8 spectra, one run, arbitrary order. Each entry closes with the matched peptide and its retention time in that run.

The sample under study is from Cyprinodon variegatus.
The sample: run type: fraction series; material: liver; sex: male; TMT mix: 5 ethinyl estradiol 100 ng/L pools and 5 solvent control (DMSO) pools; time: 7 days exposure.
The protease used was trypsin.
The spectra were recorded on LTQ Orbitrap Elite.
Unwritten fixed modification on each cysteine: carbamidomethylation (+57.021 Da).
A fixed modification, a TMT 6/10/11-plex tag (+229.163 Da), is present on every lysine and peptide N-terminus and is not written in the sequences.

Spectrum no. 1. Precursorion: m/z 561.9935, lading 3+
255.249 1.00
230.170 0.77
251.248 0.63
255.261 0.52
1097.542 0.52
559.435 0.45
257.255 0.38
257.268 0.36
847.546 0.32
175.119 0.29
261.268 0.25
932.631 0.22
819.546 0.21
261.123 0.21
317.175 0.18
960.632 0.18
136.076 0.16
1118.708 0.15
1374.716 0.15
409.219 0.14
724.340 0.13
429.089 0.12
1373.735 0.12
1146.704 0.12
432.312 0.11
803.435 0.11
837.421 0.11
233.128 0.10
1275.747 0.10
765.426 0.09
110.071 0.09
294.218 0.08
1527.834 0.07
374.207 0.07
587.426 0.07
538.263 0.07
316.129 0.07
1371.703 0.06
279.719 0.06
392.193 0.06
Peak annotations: y1 +R 175.119, y3 +YA 409.219, y4 +E 538.263, y5 +W 724.340, y6 +I 837.421, y8 +PY 1097.542, b1 +K 587.426, b1++ 294.218, b3 +PY 847.546, b4 +I 960.632, b5 +W 1146.704, b6 +E 1275.747, y3-NH3 392.193, y4-NH3++ 261.123, a1 559.435, a3 819.546, a4 932.631, a5 1118.708, internal PYI 374.207, imm. Y 136.076, whole tag 230.170
Possible identities:
#1 KPYIWEYAR (99%)
Elution time: 105.5 minutes

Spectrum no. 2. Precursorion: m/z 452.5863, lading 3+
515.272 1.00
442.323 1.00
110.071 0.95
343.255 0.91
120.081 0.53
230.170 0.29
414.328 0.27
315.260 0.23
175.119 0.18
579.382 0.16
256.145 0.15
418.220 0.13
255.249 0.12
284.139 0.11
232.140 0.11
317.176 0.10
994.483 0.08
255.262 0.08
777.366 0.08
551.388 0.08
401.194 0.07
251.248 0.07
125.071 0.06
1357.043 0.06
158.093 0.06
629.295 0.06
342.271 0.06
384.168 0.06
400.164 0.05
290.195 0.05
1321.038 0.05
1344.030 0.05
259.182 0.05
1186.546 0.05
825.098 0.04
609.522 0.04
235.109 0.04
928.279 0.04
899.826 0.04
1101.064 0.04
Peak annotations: y1 +R 175.119, y2 +G 232.140, y3 +W 418.220, y4 +P 515.272, y6 +FD 777.366, b1 +L 343.255, b2 +V 442.323, b3 +H 579.382, b3++ 290.195, y1-NH3 158.093, y3-NH3 401.194, a1 315.260, a2 414.328, a3 551.388, internal PW-CO 256.145, internal PW 284.139, internal HFD 400.164, imm. H 110.071, imm. F 120.081, whole tag 230.170
Possible identities:
#1 LVHFDPWGR (99%)
Elution time: 118.2 minutes

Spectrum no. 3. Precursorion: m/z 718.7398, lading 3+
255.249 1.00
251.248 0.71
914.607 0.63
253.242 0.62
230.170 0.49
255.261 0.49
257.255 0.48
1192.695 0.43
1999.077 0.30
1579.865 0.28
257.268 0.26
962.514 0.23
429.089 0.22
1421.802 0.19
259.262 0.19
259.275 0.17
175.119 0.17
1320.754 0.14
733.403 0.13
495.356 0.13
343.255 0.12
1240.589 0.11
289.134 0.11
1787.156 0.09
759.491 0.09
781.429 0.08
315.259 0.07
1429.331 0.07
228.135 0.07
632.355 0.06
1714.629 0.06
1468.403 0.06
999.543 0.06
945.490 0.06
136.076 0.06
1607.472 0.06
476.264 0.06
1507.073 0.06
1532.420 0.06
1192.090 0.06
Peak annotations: y1 +R 175.119, y4 +AVM 476.264, y6 +GV 632.355, y7 +T 733.403, y9 +QT 962.514, y11 +YD 1240.589, b1 +I 343.255, b4 +KVD 914.607, b6 +YD 1192.695, b7 +Q 1320.754, b8 +T 1421.802, b10 +TG 1579.865, y2-NH3 289.134, y9-NH3 945.490, b10-H2O++ 781.429, a1 315.259, internal GVA 228.135, imm. Y 136.076, whole tag 230.170
Possible identities:
#1 IKVDYDQTTGVAVMR (99%)
Elution time: 106.0 minutes

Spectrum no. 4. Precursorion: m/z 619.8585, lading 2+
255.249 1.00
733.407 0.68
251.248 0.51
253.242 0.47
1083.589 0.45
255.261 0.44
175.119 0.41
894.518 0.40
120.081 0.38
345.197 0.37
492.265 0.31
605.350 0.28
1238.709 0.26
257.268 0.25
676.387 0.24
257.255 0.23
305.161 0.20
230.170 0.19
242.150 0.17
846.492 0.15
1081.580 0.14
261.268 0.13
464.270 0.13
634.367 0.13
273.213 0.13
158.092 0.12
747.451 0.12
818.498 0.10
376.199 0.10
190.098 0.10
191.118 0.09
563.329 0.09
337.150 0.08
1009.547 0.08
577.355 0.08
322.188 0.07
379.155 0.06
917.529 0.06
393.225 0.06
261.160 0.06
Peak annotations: y1 +R 175.119, y2 +F 322.188, y3 +A 393.225, y5 +GL 563.329, y6 +A 634.367, y7 +L 747.451, y8 +F 894.518, b1 +D 345.197, b2 +F 492.265, b3 +L 605.350, b4 +A 676.387, b5 +G 733.407, b6 +L 846.492, b7 +A 917.529, y1-NH3 158.092, y2-NH3 305.161, y3-NH3 376.199, a2 464.270, a3 577.355, a6 818.498, precursor 1238.709, internal LAG 242.150, internal FL 261.160, imm. F 120.081, whole tag 230.170
Possible identities:
#1 DFLAGLAFR (99%)
Elution time: 154.6 minutes

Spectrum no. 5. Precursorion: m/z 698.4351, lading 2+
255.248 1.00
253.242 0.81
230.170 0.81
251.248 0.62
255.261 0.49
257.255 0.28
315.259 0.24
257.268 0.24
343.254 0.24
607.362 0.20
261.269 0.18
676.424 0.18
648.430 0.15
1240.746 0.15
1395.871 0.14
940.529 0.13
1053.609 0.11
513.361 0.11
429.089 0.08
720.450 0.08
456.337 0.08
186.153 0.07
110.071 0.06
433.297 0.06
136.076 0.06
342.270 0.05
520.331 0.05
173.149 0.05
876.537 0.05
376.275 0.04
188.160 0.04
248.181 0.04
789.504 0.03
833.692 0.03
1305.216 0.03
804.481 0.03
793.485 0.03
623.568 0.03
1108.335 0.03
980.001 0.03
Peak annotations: y1 +K 376.275, y2 +G 433.297, y3 +S 520.331, y4 +S 607.362, y5 +I 720.450, y7 +GY 940.529, y8 +L 1053.609, b1 +I 343.254, b2 +L 456.337, b3 +G 513.361, b4 +Y 676.424, b5 +I 789.504, b6 +S 876.537, a1 315.259, a4 648.430, imm. Y 136.076, whole tag 230.170
Possible identities:
#1 ILGYISSGK (99%)
Elution time: 126.5 minutes

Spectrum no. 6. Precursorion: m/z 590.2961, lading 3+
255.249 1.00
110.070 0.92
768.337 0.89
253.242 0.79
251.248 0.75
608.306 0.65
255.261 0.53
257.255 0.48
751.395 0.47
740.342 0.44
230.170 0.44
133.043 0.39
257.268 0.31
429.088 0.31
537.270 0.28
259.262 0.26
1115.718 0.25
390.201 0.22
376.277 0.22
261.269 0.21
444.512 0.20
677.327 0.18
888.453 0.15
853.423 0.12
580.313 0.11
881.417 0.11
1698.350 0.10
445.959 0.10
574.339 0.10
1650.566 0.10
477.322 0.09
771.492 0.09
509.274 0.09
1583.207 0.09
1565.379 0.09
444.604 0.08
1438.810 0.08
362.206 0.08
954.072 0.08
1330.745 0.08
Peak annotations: y1 +K 376.277, y2 +T 477.322, y4 +CN 751.395, y5 +H 888.453, b1 +C 390.201, b2 +F 537.270, b3 +A 608.306, b4 +C 768.337, b5 +I 881.417, y3-NH3 574.339, a1 362.206, a2 509.274, a3 580.313, a4 740.342, a5 853.423, imm. H 110.070, imm. C(cam) 133.043, whole tag 230.170
Possible identities:
#1 CFACIHCNTK (99%)
Elution time: 70.5 minutes

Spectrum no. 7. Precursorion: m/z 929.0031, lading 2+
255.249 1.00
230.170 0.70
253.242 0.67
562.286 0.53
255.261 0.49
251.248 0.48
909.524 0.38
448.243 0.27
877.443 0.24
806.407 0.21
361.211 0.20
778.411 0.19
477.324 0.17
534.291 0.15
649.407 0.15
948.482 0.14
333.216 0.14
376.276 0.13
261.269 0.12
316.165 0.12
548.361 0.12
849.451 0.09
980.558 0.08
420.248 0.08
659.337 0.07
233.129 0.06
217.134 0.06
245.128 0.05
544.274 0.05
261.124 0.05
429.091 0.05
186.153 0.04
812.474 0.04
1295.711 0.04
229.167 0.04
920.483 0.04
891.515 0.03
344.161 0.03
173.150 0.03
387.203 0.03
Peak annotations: y1 +K 376.276, y2 +T 477.324, y3 +A 548.361, y4 +T 649.407, y5 +Y 812.474, y6 +P 909.524, y7 +A 980.558, y10 +PFA 1295.711, b1 +M 361.211, b2 +S 448.243, b3 +N 562.286, b4 +P 659.337, b5 +F 806.407, b6 +A 877.443, b7 +A 948.482, y6-H2O 891.515, b3-H2O 544.274, a1 333.216, a2 420.248, a3 534.291, a5 778.411, a6 849.451, precursor-NH3++ 920.483, internal PF-CO 217.134, internal PY-CO 233.129, internal PF 245.128, internal PY 261.124, internal PFA 316.165, internal PFAA 387.203, whole tag 230.170
Possible identities:
#1 MSNPFAAPYTATK (99%)
Elution time: 122.5 minutes

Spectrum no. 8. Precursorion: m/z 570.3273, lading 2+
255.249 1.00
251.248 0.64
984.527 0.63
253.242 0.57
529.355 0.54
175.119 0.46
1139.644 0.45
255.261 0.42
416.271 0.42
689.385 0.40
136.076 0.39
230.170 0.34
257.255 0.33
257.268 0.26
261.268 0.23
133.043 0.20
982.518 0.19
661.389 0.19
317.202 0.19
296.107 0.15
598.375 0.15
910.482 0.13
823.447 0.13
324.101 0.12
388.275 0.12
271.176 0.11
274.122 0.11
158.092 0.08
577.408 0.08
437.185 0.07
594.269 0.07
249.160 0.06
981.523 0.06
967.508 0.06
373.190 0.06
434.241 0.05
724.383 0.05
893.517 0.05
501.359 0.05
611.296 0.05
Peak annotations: y1 +R 175.119, y4 +CYL 611.296, y5 +L 724.383, y6 +V 823.447, b1 +S 317.202, b2 +V 416.271, b3 +L 529.355, b4 +C 689.385, y1-NH3 158.092, y2-NH3 271.176, y3-NH3 434.241, y4-NH3 594.269, a2 388.275, a3 501.359, a4 661.389, precursor 1139.644, internal VLC 373.190, internal LCY 437.185, imm. C(cam) 133.043, imm. Y 136.076, whole tag 230.170
Possible identities:
#1 SVLCYLR (99%)
Elution time: 113.1 minutes